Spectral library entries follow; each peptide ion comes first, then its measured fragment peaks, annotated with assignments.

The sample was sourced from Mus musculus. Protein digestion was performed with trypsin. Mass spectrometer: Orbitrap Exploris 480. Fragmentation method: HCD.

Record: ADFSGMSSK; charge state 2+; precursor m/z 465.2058
[
120.081: 100 F immonium
596.271: 66 y6+
743.339: 53 y7+
509.240: 43 y5+
187.072: 38 b2+
700.419: 35
815.447: 30
141.066: 28
159.077: 27 a2+
587.335: 26
136.076: 23
586.331: 19
858.370: 19 y8+
235.108: 19 int. FS
129.103: 18 y1-H2O+
229.119: 17
147.113: 16 y1+
321.177: 16 y3+
201.124: 15
350.714: 14
699.417: 12
207.114: 12 int. FS-CO
110.072: 10
814.444: 9
443.195: 8
234.145: 8 y2+
434.685: 8
175.119: 7
695.324: 7
291.162: 7
157.134: 6
859.355: 6
613.340: 6
130.087: 6 y1-NH3+
766.363: 6
120.091: 6
115.087: 6
350.212: 6
670.349: 6
408.225: 6
159.092: 6
141.102: 5
372.175: 5 y7++
452.219: 5 y4+
143.119: 5
742.410: 5
783.424: 5
272.173: 5
642.334: 4
725.324: 4 y7-H2O+
447.225: 4
556.805: 4
147.076: 4
334.140: 4 b3+
741.406: 4
183.114: 4
276.103: 4 int. SGM
169.097: 4
112.087: 4
288.132: 3
797.429: 3
175.418: 3
455.275: 3
204.134: 3
]
Assignment confidence: very high, 99%